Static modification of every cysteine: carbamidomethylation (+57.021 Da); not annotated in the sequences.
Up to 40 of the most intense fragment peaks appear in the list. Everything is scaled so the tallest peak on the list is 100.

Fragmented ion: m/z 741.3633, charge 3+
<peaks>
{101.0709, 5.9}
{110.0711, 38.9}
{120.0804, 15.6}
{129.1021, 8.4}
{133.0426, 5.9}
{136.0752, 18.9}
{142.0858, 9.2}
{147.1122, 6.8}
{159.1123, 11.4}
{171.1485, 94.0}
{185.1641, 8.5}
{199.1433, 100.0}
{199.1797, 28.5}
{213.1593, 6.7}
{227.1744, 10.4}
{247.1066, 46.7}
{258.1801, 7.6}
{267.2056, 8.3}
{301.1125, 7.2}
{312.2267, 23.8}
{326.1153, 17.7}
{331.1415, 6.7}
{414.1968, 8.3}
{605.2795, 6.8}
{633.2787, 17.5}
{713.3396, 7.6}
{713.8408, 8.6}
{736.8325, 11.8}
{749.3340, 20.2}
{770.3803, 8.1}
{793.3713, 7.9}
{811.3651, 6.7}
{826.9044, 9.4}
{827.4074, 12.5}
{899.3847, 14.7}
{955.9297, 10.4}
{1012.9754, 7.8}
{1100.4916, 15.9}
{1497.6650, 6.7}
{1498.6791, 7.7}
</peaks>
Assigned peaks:
  326.1153 y2+
  633.2787 y5+
  1100.4916 y10+
  1497.6650 y13+
  749.3340 y13++
  899.3847 y16++
  955.9297 y17++
  199.1433 b2+
  312.2267 b3+
  171.1485 a2+
  185.1641 int(VI-CO)
  199.1797 int(IL-CO)
  213.1593 int(VI)
  227.1744 int(IL)
  301.1125 int(GQD)
  331.1415 int(GLC)
  414.1968 int(LGQD)
  605.2795 int(PNQAHG)
  101.0709 immonium Q
  110.0711 immonium H
  120.0804 immonium F
  133.0426 immonium C(cam)
  136.0752 immonium Y
  1498.6791 y13+ isotope
Likeliest peptide: VVILGQDPYHGPNQAHGLCF [90%]
PTMs: only the fixed ones; Share of listed intensity explained: 74%; Bond coverage: 7 of 19; Protein match: Uracil-DNA glycosylase (UNG, P13051); Position in protein: 148-167

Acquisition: The specimen is from Homo sapiens. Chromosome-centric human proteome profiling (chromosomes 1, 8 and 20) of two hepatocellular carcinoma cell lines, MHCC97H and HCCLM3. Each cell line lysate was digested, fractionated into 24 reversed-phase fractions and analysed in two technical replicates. How were the ions fragmented? By HCD.